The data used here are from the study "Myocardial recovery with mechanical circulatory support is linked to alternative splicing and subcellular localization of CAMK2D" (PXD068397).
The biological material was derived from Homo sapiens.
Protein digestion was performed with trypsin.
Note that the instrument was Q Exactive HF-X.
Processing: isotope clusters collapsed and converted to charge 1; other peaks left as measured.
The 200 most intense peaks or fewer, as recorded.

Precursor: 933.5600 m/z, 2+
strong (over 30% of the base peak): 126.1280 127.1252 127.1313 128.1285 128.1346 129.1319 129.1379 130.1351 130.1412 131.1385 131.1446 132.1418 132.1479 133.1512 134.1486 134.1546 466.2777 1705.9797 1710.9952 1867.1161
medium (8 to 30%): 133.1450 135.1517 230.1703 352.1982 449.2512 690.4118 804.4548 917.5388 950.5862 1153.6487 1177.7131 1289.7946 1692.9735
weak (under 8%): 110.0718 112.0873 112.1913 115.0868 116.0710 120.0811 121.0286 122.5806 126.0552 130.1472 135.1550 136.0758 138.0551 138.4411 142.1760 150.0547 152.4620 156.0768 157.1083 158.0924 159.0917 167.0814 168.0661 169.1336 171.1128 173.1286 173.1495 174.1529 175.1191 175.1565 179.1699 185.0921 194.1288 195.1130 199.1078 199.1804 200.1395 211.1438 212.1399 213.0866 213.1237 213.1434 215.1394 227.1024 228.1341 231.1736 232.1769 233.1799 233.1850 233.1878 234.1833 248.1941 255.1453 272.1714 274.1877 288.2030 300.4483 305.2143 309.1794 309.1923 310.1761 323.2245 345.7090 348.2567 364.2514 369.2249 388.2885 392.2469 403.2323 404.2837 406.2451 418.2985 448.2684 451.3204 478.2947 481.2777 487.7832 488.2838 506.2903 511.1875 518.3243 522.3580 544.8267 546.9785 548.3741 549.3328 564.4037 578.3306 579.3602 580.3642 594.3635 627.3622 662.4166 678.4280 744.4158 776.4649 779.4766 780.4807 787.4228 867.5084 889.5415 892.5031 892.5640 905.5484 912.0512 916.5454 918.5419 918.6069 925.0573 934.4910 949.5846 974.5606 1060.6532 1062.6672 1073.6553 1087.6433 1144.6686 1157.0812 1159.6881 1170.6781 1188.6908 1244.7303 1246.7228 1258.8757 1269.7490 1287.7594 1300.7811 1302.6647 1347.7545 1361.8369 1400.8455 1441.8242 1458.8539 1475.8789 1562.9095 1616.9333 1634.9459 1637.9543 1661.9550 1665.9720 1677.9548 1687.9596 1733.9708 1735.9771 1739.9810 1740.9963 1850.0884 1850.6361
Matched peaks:
| m/z | ion |
|---|---|
| 175.12 | y1 +R |
| 272.17 | y2 +P |
| 369.22 | y3 +P |
| 466.28 | y4 +P |
| 579.36 | y5 +L |
| 678.43 | y6 +V |
| 779.48 | y7 +T |
| 892.56 | y8 +L |
| 949.58 | y9 +G |
| 1062.67 | y10 +I |
| 1289.79 | y12 +IN |
| 392.25 | b1 +[TMTpro]-S |
| 506.29 | b2 +N |
| 690.41 | b4 +AI |
| 804.45 | b5 +N |
| 917.54 | b6 +I |
| 974.56 | b7 +G |
| 1087.64 | b8 +L |
| 1188.69 | b9 +T |
| 1287.76 | b10 +V |
| 1400.85 | b11 +L |
| 157.11 | y1-H2O |
| 158.09 | y1-NH3 |
| 255.15 | y2-NH3 |
| 352.20 | y3-NH3 |
| 448.27 | y4-H2O |
| 449.25 | y4-NH3 |
| 1159.69 | y11-NH3 |
| 488.28 | b2-H2O |
| 787.42 | b5-NH3 |
| 1170.68 | b9-H2O |
| 1269.75 | b10-H2O |
| 364.25 | a1 |
| 478.29 | a2 |
| 549.33 | a3 |
| 662.42 | a4 |
| 776.46 | a5 |
| 889.54 | a6 |
| 112.09 | immonium R-NH3 |
| 305.21 | tag ion |
| 126.13 | reporter ion |
| 127.13 | reporter ion |
| 127.13 | reporter ion |
| 128.13 | reporter ion |
| 128.13 | reporter ion |
| 129.13 | reporter ion |
| 129.14 | reporter ion |
| 130.14 | reporter ion |
| 130.14 | reporter ion |
| 130.15 | reporter ion |
| 131.14 | reporter ion |
| 131.14 | reporter ion |
| 132.14 | reporter ion |
| 132.15 | reporter ion |
| 133.15 | reporter ion |
| 133.15 | reporter ion |
| 134.15 | reporter ion |
| 134.15 | reporter ion |
| 135.15 | reporter ion |
| 135.16 | reporter ion |
| 918.54 | b6 isotope |
Proposed peptide: [TMTpro]-SNAINIGLTVLPPPR
Estimated confidence: firm, 99%
Formula: C78[13C]7H145N21[15N]2O23
Error: -0.3 ppm
Share of listed intensity explained: 66%
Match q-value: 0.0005
Species: Homo sapiens
Precursor neutral mass: 1865.105 Da
Residues whose order the peaks leave open: none